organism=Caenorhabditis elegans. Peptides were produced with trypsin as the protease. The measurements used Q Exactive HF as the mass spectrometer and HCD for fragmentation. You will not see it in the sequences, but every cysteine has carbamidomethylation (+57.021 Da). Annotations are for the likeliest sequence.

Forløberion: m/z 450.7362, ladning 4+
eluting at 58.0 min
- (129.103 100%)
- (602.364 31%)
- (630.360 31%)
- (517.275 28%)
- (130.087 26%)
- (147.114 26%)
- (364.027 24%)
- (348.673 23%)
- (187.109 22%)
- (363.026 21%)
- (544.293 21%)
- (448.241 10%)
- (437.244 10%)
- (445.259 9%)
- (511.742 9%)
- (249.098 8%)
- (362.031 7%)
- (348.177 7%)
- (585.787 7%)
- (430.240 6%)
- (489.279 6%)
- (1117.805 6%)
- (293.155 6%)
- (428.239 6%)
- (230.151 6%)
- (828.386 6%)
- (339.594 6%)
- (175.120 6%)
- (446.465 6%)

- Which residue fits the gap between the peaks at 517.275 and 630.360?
  Delta = 113.085; match: leucine or isoleucine (L/I) (residue mass 113.084).

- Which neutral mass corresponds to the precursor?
  1798.916 Da [(m/z − 1.00728) × 4].

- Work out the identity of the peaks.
  129.103 is y1-H2O; 602.364 is a6; 630.360 is b6; 517.275 is b5; 130.087 is y1-NH3; 147.114 is y1; 348.673 is y6-NH3^2+; 544.293 is b10^2+; 448.241 is y4; 437.244 is b8^2+; 348.177 is y6-H2O^2+; 585.787 is y10^2+; 430.240 is b4; 489.279 is a5; 293.155 is y5^2+; 428.239 is b8-H2O^2+; 230.151 is y2-H2O; 828.386 is y7

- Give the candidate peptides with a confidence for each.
  TRATSIKDVDQHEATK (very strong)

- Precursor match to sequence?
  Using the theoretical m/z of 450.7366, one obtains an error of -0.9 ppm.